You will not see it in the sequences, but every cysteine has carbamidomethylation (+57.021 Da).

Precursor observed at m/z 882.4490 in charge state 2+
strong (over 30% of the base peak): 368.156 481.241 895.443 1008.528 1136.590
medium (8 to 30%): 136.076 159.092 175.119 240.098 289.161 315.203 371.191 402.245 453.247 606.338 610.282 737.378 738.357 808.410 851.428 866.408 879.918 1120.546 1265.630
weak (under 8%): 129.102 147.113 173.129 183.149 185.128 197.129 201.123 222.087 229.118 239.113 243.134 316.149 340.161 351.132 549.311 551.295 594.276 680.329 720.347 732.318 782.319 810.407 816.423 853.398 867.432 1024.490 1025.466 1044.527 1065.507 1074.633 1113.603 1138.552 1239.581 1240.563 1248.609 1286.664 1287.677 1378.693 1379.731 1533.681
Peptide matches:
1. QQQLEQLSAMGFLNR isolated at M+1 [90%]
Modifications: none; Chemical formula: C75H123N23O24S; Calculated monoisotopic mass: 1761.8832 Da; Bonds covered: 12 of 14; Species: Homo sapiens; Neutral mass: 1762.883 Da (M+1 peak)
Peak assignments: internal LS-CO (173.13) | y1 (175.12) | internal LS (201.12) | b2-H2O (239.11) | b2-NH3 (240.10) | internal LE (243.13) | y2 (289.16) | b3-NH3 (368.16) | internal QLE (371.19) | y3 (402.25) | b4-NH3 (481.24) | y4 (549.31) | y5 (606.34) | b5-NH3 (610.28) | y6-NH3 (720.35) | y6 (737.38) | y7 (808.41) | b7-NH3 (851.43) | y8 (895.44) | y9 (1008.53) | y10 (1136.59) | y11-NH3 (1248.61) | y11 (1265.63) | y12 (1378.69)

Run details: The sample was obtained from Homo sapiens. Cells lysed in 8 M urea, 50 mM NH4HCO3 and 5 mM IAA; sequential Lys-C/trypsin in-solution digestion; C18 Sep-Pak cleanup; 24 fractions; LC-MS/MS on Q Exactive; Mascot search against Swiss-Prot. Sample details: run type: fraction series; strain: Hep3B; material: cells; health: hepatocellular carcinoma; method: Q Exactive, data-dependent LC-MS/MS; fraction: fraction 13. The method of fragmentation was HCD.